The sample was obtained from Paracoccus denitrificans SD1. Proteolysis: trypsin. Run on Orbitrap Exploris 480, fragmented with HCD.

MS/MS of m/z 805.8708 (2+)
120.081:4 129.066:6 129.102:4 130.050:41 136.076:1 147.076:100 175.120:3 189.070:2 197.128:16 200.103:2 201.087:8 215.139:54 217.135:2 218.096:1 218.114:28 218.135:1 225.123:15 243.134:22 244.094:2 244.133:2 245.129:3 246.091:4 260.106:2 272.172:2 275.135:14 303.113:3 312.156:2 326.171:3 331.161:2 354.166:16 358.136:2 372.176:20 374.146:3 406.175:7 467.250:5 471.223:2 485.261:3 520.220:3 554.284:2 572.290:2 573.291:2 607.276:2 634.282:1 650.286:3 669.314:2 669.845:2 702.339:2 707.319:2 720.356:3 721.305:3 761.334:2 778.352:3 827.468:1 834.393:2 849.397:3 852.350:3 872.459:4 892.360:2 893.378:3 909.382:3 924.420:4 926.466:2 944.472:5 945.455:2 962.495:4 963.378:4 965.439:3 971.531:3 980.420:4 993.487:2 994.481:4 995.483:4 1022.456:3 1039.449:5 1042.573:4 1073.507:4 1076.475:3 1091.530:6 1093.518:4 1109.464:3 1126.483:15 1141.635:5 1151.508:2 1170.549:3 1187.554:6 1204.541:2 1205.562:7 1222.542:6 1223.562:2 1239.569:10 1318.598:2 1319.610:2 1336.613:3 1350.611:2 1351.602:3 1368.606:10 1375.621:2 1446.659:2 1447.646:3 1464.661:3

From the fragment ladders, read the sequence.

The precursor at m/z 805.8708, charge 2+, has a neutral mass of 1609.727 Da.

y series read C-terminus first; origin at water plus a proton (19.018):
y1 147.076: +128.058 = Q
y2 218.114: +71.038 = A
y3 275.135: +57.021 = G
y4 406.175: +131.040 = M
y5 520.220: +114.045 = N
y(n) 924.420: +404.200 = a stretch of undetermined residues
y(n) 1039.449: +115.029 = D
y(n) 1126.483: +87.034 = S
y(n) 1239.569: +113.086 = L/I
y(n) 1368.606: +129.037 = E
Intact peptide (MH+) less the final y ion: 242.13 = a mass that would fit E + L/I, or K + N

Series: b; read from: N-terminus; start: a proton (1.007):
b2 243.134: +242.127 = a mass that would fit E + L/I, or K + N
b3 372.176: +129.042 = E
b4 485.261: +113.085 = L/I
b5 572.290: +87.029 = S
b(n) 1091.530: +519.240 = a stretch of undetermined residues
b(n) 1205.562: +114.032 = N
b(n) 1336.613: +131.051 = M
b(n) 1464.661: +128.048 = a mass that would fit Q, or A + G
From the last b ion to the whole peptide (MH+ - H2O): 128.06 = Q

Putting the steps together: [gap 242.127]ELSD[gap 404.200]NMGAQ. This is not a full sequence. Mass does not tell L from I, so L stands for either.

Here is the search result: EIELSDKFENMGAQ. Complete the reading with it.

Gap 242.127 -> EI (242.127)
Gap 404.200 -> KFE (404.206)
Whole peptide: calculated 1609.729 Da, measured 1609.727.

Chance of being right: 0.99
Interpreted peaks:
- y1, 147.08
- y2, 218.11
- y3, 275.14
- y4, 406.18
- y5, 520.22
- y8, 924.42
- y9, 1039.45
- y10, 1126.48
- y11, 1239.57
- y12, 1368.61
- b2, 243.13
- b3, 372.18
- b4, 485.26
- b5, 572.29
- b9, 1091.53
- b10, 1205.56
- b11, 1336.61
- b13, 1464.66
- y1-H2O, 129.07
- y1-NH3, 130.05
- y2-H2O, 200.10
- y2-NH3, 201.09
- y10-NH3, 1109.46
- y11-NH3, 1222.54
- y12-H2O, 1350.61
- b2-H2O, 225.12
- b3-H2O, 354.17
- b4-H2O, 467.25
- b5-H2O, 554.28
- b6-H2O, 669.31
- b8-H2O, 944.47
- b8-NH3, 945.46
- b9-H2O, 1073.51
- b10-H2O, 1187.55
- b11-H2O, 1318.60
- b12-H2O, 1375.62
- b13-H2O, 1446.66
- b13-NH3, 1447.65
- a2, 215.14
- internal MG, 189.07
- internal NM-CO, 218.10
- internal EN, 244.09
- internal NM, 246.09
- internal MGA, 260.11
- internal NMG, 303.11
- internal SDK, 331.16
- internal NMGA, 374.15
- imm F, 120.08
- b11-H2O M+1, 1319.61
- y12-H2O M+1, 1351.60